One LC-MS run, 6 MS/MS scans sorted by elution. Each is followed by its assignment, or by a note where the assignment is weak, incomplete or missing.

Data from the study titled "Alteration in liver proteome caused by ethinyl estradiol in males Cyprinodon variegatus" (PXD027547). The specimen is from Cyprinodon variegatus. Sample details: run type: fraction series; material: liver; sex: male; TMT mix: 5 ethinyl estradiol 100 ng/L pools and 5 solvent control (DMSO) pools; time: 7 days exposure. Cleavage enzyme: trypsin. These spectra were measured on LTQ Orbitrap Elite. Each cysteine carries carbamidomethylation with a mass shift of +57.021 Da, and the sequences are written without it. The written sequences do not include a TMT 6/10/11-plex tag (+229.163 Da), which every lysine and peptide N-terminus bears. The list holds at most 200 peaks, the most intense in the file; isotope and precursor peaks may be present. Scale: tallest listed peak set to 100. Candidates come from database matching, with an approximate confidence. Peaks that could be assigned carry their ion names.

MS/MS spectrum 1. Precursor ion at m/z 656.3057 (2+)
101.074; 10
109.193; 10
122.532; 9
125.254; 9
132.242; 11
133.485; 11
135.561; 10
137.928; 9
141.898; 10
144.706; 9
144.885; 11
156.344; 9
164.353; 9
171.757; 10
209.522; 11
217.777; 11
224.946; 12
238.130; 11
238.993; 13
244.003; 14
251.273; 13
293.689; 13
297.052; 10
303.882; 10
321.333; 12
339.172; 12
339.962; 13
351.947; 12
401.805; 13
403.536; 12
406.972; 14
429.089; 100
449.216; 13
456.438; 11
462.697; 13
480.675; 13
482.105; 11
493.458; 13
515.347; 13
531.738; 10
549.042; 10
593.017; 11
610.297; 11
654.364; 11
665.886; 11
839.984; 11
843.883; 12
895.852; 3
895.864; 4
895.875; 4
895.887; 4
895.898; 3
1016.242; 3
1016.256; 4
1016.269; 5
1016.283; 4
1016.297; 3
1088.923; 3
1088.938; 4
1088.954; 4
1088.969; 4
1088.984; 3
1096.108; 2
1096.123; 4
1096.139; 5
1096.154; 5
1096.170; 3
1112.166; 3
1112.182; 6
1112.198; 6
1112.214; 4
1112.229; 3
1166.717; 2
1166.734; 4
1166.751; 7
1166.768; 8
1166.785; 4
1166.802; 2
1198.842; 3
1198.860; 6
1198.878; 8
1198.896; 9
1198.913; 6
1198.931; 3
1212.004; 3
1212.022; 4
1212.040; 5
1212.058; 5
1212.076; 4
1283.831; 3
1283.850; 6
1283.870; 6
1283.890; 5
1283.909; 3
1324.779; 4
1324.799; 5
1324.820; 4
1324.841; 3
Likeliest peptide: none found

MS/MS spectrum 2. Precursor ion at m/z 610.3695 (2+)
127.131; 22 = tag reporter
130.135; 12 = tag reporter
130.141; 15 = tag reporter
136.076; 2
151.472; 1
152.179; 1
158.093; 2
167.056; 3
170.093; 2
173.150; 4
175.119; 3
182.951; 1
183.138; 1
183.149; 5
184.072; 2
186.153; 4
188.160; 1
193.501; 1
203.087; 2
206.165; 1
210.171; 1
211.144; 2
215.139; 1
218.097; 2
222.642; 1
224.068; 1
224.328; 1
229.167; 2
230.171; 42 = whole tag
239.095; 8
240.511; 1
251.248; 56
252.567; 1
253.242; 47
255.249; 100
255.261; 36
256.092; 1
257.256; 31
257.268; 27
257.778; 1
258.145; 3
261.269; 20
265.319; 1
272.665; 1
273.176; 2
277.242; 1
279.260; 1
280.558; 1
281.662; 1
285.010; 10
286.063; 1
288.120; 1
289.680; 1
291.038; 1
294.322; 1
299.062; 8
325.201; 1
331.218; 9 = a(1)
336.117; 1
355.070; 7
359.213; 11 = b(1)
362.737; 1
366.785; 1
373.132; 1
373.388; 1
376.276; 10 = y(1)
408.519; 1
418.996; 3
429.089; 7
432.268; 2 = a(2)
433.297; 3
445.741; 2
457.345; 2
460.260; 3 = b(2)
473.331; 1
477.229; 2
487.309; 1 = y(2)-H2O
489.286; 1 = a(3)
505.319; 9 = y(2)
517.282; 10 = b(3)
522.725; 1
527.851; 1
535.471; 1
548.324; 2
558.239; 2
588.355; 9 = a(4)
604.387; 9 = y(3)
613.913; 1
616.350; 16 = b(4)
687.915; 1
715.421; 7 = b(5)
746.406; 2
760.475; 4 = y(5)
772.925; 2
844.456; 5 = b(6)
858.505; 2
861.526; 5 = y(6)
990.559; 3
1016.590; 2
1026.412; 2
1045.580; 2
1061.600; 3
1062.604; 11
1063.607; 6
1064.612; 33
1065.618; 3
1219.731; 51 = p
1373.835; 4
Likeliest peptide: ETGVVEK
Reliability: likely, 70%
Alternative assignments: none close

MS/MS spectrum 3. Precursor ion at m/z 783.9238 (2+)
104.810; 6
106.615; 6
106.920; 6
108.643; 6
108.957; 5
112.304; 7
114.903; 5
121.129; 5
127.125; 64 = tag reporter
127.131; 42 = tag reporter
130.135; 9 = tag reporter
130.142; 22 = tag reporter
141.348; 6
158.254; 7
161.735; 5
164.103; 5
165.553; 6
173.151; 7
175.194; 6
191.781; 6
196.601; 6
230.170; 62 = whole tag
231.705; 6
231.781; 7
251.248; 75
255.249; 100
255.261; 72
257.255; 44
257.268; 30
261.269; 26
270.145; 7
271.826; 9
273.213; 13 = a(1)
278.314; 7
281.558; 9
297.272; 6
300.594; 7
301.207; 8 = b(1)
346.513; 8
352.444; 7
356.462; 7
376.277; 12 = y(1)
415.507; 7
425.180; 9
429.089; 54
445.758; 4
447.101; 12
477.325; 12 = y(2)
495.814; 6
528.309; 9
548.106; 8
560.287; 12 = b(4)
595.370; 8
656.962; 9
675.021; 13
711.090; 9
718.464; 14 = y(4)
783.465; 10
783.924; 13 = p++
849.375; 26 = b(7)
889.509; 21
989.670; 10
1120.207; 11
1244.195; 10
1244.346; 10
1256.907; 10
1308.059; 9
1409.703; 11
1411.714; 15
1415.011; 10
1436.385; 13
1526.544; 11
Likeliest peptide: ASGDSSDQLTK
Reliability: likely, 75%
Alternative assignments: none close

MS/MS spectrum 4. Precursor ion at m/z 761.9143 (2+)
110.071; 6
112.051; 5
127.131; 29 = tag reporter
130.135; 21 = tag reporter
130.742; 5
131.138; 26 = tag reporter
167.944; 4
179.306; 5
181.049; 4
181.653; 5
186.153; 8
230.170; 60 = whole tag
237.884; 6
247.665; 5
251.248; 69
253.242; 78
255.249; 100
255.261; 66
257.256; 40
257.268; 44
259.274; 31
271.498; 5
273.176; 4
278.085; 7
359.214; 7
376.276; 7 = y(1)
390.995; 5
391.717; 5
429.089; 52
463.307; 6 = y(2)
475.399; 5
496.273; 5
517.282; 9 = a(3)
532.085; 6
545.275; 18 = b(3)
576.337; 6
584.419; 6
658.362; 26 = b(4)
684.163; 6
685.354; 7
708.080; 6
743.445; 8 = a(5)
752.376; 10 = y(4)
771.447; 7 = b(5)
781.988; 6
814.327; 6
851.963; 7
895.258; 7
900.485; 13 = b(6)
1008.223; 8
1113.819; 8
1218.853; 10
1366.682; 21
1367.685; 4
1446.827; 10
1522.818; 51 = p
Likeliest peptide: GEELIECSK
Reliability: probable, 85%
Alternative assignments: none close
Calculated monoisotopic mass: 1521.8114 Da | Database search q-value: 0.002

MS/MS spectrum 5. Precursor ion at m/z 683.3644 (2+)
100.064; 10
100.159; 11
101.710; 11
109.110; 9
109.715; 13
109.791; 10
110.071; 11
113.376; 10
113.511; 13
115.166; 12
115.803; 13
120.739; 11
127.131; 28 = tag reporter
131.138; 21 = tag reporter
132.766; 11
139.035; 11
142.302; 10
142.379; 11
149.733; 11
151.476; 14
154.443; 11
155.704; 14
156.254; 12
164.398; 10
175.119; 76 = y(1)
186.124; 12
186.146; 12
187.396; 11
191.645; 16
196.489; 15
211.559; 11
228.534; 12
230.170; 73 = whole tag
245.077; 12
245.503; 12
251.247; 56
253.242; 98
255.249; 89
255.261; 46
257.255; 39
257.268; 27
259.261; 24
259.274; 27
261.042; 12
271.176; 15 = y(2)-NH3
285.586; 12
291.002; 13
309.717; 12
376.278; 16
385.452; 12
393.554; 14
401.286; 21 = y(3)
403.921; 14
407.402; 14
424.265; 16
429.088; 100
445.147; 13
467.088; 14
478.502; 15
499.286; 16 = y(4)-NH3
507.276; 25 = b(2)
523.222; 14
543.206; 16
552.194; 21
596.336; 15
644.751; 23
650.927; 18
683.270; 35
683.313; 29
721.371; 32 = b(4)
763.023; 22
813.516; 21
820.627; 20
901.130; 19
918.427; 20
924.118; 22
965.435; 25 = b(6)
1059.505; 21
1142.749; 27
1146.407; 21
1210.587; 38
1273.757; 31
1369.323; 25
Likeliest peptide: YNVDEDLLR
Reliability: possible, 45%
Alternative assignments: none close

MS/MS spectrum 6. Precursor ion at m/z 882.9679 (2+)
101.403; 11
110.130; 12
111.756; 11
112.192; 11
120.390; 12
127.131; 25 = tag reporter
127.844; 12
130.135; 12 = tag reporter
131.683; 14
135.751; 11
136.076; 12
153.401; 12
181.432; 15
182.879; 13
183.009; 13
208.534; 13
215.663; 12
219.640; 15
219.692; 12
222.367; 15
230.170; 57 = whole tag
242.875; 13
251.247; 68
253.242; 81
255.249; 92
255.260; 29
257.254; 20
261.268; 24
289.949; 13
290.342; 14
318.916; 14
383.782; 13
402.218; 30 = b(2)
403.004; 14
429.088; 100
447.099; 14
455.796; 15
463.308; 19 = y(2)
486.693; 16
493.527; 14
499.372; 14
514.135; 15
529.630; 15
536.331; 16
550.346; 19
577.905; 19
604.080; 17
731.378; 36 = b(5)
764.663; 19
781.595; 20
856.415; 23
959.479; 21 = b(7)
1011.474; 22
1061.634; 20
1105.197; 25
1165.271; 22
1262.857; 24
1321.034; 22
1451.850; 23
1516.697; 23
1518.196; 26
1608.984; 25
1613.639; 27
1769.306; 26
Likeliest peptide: GDLTDLDIDDSK
Reliability: possible, 45%
Alternative assignments: none close